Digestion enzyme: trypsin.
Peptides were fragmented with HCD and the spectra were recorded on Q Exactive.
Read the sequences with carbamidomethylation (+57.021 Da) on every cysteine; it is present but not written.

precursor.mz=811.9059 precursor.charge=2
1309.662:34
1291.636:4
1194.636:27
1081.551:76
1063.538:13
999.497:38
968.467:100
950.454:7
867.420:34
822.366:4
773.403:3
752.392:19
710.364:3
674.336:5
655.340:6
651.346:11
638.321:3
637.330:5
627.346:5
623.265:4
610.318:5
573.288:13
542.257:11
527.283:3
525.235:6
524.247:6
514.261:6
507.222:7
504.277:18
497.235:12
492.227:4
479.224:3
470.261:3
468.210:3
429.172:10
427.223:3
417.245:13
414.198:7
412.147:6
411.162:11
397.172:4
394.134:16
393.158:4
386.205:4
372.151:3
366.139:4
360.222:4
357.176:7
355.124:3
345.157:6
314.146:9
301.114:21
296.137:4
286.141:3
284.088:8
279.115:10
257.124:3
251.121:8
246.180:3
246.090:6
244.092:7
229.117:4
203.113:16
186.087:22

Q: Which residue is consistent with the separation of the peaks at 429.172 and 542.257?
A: Measured gap 113.085 versus residue mass 113.084: a match to leucine or isoleucine (L/I).

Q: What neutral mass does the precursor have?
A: Using (m/z − 1.00728) × 2, the mass is 1621.797 Da.

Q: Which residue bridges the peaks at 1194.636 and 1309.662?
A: It works out to 115.026, which fits aspartate (D) (residue mass 115.027).

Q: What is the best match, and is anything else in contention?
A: GAGQDLLTDTFSGNVK (prob. 99%)

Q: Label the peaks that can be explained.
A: y2 = 246.180, y3 = 360.222, y4 = 417.245, y5 = 504.277, y6 = 651.346, y7 = 752.392, y8 = 867.420, y9 = 968.467, y10 = 1081.551, y11 = 1194.636, y12 = 1309.662, b3 = 186.087, b4 = 314.146, b5 = 429.172, b6 = 542.257, b7 = 655.340, y9-H2O = 950.454, y10-H2O = 1063.538, y13-H2O²⁺ = 710.364, b4-H2O = 296.137, b5-H2O = 411.162, b5-NH3 = 412.147, b6-H2O = 524.247, b6-NH3 = 525.235, b7-H2O = 637.330, a6 = 514.261, a7 = 627.346, int DL = 229.117, int QD = 244.092, int AGQ = 257.124, int GQD = 301.114, int QDL = 357.176, int AGQD = 372.151, int GQDL = 414.198, int QDLL = 470.261